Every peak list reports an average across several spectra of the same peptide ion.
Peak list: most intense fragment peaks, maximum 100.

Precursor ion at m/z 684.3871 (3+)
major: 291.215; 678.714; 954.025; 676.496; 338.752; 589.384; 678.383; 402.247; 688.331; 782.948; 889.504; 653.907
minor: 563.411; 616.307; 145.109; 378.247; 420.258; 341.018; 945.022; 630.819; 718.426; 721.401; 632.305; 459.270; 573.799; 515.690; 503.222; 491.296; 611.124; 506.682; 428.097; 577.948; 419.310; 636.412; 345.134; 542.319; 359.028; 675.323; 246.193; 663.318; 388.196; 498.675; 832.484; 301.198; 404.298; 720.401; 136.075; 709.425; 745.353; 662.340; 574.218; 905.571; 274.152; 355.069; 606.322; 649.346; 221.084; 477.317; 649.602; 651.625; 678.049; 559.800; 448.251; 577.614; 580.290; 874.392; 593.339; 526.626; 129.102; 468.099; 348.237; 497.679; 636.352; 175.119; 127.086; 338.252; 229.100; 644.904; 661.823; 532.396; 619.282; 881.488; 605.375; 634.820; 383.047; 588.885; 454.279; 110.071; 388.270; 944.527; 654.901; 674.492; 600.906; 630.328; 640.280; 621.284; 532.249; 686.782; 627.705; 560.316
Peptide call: [+144.1021]-ENVEEEK[+144.1021]NDIK[+144.1021]K[+144.1021]
P(correct): 0.99
Modifications: an iTRAQ 4-plex tag on the N-terminus, an iTRAQ 4-plex tag on K7, an iTRAQ 4-plex tag on K11 and an iTRAQ 4-plex tag on K12
Formula: C77[13C]12H151N21[15N]4O29
Calculated monoisotopic mass: 2050.1394 Da
Intensity explained: 48%
Fragment assignments:
291.215	y1
678.714	precursor-NH3+++
676.496	y3
338.752	y3++
589.384	y6++
678.383	precursor-H2O+++
402.247	int(EK[+144.1021])
688.331	b9++
782.948	y9++
889.504	y11++
653.907	y7++
563.411	y2
616.307	b4
145.109	whole tag
630.819	b8++
718.426	y8++
459.270	a3
573.799	b7++
388.196	b2
832.484	y10++
709.425	y8-H2O++
745.353	b5
905.571	y5
274.152	b1
874.392	b6
593.339	y11+++
644.904	y7-H2O++

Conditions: Sample origin: Plasmodium falciparum. Precursor fragmentation: HCD.